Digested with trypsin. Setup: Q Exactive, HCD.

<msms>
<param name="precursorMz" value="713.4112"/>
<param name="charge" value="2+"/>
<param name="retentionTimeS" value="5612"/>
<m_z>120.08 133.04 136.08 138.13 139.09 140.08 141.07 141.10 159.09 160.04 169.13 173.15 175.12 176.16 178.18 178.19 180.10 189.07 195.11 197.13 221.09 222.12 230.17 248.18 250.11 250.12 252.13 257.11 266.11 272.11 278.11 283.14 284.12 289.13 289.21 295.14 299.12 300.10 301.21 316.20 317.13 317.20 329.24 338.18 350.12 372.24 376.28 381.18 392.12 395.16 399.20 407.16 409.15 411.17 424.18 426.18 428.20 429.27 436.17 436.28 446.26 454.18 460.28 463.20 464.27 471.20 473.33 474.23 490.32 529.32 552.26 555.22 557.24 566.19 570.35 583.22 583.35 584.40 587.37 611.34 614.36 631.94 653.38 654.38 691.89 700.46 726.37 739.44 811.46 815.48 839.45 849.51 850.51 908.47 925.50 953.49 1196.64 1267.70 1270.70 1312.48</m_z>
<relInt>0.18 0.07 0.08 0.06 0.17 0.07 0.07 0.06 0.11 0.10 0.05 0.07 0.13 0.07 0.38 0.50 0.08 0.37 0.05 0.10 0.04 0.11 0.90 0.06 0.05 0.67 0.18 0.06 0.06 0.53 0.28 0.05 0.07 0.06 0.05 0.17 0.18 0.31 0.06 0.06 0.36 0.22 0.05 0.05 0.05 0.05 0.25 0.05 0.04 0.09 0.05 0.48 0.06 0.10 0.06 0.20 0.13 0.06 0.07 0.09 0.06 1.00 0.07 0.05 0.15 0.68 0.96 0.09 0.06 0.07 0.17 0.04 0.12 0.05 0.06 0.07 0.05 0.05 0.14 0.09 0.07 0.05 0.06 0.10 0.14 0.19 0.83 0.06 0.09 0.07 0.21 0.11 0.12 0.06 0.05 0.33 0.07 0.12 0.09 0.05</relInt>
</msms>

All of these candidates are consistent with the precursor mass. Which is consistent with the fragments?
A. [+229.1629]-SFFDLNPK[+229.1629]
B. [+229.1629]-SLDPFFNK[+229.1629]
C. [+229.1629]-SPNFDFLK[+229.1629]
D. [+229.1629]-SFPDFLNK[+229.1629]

It is A, [+229.1629]-SFFDLNPK[+229.1629]. Per candidate, the matched b and y ions number 11 for A, 3 for B, 2 for C and 4 for D.

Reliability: 99%
Annotated peaks: immonium F at 120.08, tag ion at 230.17, a1 at 289.21, b1 at 317.20, y1 at 376.28, a2 at 436.28, b2-H2O at 446.26, b2 at 464.27, y2 at 473.33, y3-NH3 at 570.35, a3 at 583.35, y3 at 587.37, b3 at 611.34, y4 at 700.46, b4 at 726.37, a5 at 811.46, y5 at 815.48, b5 at 839.45, a6 at 925.50, b6 at 953.49